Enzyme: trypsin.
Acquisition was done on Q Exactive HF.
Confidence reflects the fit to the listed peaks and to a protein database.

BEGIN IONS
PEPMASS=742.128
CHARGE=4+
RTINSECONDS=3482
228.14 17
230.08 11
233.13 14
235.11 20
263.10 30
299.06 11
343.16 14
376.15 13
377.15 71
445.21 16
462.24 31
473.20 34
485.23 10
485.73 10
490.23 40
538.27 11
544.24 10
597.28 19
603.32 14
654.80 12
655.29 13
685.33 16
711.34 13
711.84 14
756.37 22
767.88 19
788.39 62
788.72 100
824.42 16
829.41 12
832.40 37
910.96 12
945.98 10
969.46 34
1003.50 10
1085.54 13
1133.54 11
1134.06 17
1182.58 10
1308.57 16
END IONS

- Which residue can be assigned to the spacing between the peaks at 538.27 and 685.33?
  The distance between the peaks is 147.06, which fits the residue mass of phenylalanine (F), 147.07.

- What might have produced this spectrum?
  FDNIIPPYDATAILLN[Deamidated]SHHFFTFDR (prob. 0.99)

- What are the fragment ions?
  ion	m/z
y4	538.27
y5	685.33
y6	832.40
y7	969.46
y7 2+	485.23
y9 2+	597.28
y10	1308.57
y10 2+	654.80
y11 2+	711.34
y12 2+	767.88
y13 2+	824.42
y16 2+	945.98
y17 2+	1003.50
y19 2+	1133.54
y20 3+	788.39
b2	263.10
b3	377.15
b4	490.23
b5	603.32
b4-NH3	473.20
a2	235.11
a4	462.24
int NI	228.14
int DN	230.08
int DNI	343.16
int PPYDA	544.24
y7 2+ isotope	485.73
y10 2+ isotope	655.29
y11 2+ isotope	711.84
y20 3+ isotope	788.72

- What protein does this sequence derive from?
  Apolipophorins (Q9U943, Locusta migratoria), residues 2806 to 2830.

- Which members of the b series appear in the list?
  b2, b3, b4 and b5.